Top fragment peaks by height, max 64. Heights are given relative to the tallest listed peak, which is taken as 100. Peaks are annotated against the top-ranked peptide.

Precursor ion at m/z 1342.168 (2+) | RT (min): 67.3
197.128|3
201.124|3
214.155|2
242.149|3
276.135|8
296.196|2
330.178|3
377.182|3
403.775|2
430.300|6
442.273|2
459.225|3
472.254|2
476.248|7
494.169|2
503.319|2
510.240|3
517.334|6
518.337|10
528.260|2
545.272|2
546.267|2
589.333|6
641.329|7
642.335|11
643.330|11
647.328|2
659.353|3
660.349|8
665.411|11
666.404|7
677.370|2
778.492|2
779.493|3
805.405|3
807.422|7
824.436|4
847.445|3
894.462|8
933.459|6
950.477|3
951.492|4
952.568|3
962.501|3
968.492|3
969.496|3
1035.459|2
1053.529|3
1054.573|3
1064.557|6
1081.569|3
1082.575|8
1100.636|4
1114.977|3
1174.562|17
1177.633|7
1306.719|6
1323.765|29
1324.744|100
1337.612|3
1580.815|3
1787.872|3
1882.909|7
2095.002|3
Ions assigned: 503.319 (y5) | 847.445 (y8) | 1174.562 (y11) | 1337.612 (y12) | 1882.909 (y17) | 2095.002 (y19) | 201.124 (b2) | 476.248 (b4) | 589.333 (b5) | 933.459 (y17-NH3²⁺) | 330.178 (b3-H2O) | 459.225 (b4-NH3) | 1081.569 (b10-NH3)
Match: VTFQLPDPSITFYPDDQESVGISK, probability 0.90
Mods: none
Formula: C122H183N27O41
Monoisotopic mass: 2682.3065 Da
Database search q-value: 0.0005
Source protein: Very large A-kinase anchor protein (CRYBG3, Q68DQ2)
Location: 2171-2194
Precursor neutral mass: 2682.321 Da
Order not shown by the fragments: V1-T2, F3-Q4, P6-D7, P8-F12, P14-D16, Q17-S19, V20-K24

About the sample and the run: The biological source of the sample is Homo sapiens. Conditions of this sample: strain: HEK293T; material: cells; treatment: paclitaxel (mitotic arrest); time: mitosis; medium: DMEM with 10% fetal bovine serum; extract: anti-FLAG immunoprecipitation, in-gel digest. The protease used was trypsin. Fragmentation by HCD; spectra measured on Q Exactive HF.